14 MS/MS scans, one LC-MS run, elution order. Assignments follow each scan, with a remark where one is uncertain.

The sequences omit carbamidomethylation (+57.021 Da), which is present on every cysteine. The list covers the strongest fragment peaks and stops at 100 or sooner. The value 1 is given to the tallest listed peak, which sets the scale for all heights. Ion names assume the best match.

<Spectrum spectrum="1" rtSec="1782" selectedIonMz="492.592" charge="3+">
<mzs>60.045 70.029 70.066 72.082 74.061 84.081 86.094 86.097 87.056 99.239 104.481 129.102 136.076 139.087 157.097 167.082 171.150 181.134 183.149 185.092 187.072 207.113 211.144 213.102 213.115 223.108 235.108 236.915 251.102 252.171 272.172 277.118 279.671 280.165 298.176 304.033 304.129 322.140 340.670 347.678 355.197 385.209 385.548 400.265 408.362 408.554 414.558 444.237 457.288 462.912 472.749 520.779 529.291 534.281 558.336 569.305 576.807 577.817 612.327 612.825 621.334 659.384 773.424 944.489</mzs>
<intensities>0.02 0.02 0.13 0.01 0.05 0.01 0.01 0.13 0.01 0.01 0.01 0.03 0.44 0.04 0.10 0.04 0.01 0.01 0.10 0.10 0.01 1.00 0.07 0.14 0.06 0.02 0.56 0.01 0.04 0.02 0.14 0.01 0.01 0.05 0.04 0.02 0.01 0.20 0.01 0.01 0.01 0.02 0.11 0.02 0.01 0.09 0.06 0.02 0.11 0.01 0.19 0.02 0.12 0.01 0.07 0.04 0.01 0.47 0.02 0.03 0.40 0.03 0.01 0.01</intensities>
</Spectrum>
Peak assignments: nothing assigned
Leading candidate: no peptide assigned

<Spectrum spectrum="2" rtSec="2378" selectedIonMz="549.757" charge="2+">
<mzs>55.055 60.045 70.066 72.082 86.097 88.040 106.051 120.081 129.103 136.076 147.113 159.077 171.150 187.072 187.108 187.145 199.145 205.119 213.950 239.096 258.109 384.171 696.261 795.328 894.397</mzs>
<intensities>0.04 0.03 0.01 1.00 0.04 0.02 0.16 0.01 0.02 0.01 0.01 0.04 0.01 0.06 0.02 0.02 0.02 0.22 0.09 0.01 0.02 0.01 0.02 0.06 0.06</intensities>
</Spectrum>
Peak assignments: nothing assigned
Leading candidate: no peptide assigned

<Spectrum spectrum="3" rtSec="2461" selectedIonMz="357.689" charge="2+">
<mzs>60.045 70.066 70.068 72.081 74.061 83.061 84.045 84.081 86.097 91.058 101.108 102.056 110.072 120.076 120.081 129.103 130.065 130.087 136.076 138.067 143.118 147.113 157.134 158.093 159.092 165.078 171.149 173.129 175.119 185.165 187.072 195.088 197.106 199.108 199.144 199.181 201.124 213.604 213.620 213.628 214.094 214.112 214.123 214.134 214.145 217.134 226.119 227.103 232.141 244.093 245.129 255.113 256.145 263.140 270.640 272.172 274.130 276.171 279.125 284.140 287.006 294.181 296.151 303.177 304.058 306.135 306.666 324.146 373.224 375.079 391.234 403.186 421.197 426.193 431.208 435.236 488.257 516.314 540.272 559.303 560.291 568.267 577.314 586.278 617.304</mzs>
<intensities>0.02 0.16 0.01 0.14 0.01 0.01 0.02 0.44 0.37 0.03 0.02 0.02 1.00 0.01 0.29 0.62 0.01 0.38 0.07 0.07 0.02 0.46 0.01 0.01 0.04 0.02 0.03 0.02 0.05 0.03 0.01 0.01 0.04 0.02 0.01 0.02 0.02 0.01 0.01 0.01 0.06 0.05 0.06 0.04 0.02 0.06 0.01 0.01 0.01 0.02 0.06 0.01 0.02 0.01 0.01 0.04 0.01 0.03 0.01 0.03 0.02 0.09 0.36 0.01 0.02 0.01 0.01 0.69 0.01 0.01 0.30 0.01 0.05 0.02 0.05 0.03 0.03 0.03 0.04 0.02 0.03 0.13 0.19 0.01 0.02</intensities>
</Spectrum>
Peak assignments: nothing assigned
Leading candidate: none found

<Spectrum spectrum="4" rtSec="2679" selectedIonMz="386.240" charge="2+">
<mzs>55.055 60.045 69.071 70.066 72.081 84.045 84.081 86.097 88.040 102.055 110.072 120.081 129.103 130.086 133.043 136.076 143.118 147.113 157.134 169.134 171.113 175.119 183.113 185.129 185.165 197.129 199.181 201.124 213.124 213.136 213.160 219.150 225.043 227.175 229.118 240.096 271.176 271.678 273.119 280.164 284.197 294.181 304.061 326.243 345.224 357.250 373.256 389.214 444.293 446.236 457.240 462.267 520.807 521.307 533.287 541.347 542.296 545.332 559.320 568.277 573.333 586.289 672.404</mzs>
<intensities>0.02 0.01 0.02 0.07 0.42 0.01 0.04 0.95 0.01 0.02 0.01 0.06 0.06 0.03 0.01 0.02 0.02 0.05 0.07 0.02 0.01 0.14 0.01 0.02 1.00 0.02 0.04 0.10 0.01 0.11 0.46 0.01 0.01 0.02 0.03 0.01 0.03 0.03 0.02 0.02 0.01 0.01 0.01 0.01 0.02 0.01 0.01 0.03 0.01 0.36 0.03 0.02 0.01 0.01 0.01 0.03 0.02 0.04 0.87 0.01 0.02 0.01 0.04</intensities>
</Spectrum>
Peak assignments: y1 at 175.119 | y3 at 389.214 | y4 at 446.236 | y5 at 559.320 | y5²⁺ at 280.164 | y6 at 672.404 | b2 at 213.160 | b3 at 326.243 | y2-NH3 at 273.119 | y5-NH3 at 542.296 | a2 at 185.165 | IG-CO internal at 143.118 | IG internal at 171.113 | II-CO internal at 199.181 | II internal at 227.175 | IIG internal at 284.197 | imm V at 72.081 | imm L/I at 86.097 | imm D at 88.040
Leading candidate: VIIGVDR, 0.70; alternatively none of these, 0.30

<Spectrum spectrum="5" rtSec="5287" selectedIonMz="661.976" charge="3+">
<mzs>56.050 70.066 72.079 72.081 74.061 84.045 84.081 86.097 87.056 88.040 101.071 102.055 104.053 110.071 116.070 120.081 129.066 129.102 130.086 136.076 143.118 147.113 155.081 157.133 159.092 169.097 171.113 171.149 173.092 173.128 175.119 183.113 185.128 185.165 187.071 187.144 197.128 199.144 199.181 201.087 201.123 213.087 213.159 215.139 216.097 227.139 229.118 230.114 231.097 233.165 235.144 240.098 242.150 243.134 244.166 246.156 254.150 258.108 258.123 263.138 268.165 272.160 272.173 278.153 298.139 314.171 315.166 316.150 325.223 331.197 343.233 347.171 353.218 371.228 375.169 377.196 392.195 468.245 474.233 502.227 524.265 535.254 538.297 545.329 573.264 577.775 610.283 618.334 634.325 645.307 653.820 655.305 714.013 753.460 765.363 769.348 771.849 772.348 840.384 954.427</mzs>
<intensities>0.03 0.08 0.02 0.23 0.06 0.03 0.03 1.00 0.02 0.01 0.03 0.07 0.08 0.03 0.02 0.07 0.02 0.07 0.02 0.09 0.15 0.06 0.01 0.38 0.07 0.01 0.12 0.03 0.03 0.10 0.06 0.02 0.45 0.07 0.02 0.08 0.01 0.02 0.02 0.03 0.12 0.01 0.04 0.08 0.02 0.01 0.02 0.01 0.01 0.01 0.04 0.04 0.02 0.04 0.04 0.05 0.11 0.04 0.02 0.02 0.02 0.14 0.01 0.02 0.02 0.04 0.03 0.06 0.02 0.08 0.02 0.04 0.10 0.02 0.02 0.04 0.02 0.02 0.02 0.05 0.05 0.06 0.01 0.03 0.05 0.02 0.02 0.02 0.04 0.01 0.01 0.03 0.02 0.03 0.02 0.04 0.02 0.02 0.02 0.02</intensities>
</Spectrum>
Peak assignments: nothing assigned
Leading candidate: no confident match

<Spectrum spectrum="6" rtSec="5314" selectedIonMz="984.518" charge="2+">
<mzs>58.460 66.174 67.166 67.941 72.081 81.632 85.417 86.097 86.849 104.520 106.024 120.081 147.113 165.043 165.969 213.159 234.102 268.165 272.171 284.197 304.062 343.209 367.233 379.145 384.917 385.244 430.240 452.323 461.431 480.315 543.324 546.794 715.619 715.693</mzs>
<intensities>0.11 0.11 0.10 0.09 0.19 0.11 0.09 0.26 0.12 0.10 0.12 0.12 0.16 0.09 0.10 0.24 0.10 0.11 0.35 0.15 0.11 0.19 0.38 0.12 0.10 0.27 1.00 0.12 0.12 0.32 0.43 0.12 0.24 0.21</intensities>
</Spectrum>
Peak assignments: nothing assigned
Leading candidate: no confident match

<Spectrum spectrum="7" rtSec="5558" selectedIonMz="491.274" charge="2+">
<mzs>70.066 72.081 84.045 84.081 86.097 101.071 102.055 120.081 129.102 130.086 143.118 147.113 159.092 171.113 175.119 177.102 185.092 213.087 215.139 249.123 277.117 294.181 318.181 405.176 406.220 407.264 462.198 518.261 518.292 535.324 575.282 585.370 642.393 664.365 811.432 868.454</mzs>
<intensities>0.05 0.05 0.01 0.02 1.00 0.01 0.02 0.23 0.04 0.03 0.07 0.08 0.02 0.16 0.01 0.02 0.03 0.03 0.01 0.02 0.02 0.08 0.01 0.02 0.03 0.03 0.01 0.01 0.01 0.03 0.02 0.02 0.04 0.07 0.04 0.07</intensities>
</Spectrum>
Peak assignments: nothing assigned
Leading candidate: unknown

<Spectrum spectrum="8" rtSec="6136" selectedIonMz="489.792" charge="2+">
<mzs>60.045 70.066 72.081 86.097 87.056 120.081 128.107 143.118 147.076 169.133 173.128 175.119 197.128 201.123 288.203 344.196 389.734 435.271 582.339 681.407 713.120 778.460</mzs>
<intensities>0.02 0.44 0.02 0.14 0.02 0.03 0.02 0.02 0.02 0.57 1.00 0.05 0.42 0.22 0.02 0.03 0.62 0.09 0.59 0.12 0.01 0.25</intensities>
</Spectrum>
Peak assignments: nothing assigned
Leading candidate: unknown

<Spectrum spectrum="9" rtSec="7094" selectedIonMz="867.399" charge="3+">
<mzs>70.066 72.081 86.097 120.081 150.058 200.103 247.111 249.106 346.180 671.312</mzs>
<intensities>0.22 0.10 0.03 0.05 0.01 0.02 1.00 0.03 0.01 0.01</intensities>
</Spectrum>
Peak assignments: nothing assigned
Leading candidate: none found

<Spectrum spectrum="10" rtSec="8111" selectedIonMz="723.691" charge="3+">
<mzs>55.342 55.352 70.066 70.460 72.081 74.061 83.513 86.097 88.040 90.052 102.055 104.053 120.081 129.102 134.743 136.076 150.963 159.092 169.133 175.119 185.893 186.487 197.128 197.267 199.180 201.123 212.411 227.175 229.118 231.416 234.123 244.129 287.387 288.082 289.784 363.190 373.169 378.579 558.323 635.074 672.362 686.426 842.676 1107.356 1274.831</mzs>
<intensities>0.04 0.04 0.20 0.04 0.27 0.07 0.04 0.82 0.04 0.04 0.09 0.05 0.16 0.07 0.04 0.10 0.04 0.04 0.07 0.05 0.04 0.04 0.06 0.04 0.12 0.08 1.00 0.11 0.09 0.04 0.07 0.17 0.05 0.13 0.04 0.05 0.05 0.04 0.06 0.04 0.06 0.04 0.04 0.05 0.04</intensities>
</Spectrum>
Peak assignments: nothing assigned
Leading candidate: not identified

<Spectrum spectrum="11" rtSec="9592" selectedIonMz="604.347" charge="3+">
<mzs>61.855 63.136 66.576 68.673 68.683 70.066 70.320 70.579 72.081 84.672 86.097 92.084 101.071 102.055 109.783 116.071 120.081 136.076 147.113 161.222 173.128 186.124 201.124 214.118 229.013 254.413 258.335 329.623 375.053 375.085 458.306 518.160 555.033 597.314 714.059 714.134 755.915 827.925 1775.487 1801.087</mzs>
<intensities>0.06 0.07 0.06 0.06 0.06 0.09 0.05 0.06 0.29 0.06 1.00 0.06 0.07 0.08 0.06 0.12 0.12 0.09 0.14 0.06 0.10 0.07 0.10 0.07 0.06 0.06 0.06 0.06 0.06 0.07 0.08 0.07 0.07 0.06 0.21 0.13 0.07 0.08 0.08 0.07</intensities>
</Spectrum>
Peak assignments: nothing assigned
Leading candidate: unidentified

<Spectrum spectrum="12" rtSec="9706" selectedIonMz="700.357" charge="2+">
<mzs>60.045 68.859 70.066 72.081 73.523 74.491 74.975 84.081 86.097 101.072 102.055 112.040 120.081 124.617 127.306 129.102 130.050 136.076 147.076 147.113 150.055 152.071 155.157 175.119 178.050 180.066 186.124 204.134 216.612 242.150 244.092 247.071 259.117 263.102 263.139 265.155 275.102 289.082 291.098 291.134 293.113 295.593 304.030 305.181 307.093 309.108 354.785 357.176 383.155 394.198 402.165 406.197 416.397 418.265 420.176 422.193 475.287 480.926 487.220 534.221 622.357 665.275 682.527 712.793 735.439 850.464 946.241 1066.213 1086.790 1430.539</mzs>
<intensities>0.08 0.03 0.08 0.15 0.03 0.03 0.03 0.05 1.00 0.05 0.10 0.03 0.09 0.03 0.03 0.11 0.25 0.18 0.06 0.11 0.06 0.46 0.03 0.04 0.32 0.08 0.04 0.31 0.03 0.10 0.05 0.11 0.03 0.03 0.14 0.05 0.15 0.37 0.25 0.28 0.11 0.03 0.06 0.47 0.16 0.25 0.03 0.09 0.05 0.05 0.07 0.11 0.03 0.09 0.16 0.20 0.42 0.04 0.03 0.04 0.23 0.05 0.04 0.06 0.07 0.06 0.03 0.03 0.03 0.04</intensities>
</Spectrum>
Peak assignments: nothing assigned
Leading candidate: unknown

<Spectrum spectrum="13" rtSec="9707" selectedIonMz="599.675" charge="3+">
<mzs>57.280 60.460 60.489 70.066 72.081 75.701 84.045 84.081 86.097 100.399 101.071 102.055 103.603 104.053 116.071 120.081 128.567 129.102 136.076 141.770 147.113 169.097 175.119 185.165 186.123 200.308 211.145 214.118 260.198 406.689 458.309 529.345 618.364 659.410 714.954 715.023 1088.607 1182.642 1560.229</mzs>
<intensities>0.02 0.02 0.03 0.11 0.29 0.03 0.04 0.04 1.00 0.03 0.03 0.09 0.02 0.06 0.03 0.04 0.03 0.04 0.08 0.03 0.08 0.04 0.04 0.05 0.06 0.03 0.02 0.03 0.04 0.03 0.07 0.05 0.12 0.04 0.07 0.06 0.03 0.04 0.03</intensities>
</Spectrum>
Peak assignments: nothing assigned
Leading candidate: unidentified

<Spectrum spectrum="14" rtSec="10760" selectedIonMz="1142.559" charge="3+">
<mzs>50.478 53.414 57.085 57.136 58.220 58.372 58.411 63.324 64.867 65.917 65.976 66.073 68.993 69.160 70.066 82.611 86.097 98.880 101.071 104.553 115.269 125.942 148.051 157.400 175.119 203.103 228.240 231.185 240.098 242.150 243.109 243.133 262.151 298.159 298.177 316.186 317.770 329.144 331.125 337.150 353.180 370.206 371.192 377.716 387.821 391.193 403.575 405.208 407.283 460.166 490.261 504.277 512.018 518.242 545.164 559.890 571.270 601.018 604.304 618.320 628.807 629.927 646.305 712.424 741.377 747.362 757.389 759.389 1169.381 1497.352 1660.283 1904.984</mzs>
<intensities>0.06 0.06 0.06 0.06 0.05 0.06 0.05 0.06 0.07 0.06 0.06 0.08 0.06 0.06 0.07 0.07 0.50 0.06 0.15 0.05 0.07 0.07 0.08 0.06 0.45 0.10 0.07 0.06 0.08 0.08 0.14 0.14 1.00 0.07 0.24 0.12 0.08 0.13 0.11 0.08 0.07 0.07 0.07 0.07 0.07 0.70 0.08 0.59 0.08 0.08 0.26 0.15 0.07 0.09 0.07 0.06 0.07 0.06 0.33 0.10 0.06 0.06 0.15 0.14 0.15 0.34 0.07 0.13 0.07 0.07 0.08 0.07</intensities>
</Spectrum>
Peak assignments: nothing assigned
Leading candidate: not identified

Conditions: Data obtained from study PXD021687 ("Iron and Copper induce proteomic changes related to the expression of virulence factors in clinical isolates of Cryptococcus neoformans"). The sample material stems from Cryptococcus neoformans VNI. Sample conditions: strain: clinical isolate 2807 (VNI); material: cytoplasmic protein extract of yeast cells; medium: minimal medium. The digest was prepared with trypsin. Data were collected on Q Exactive HF.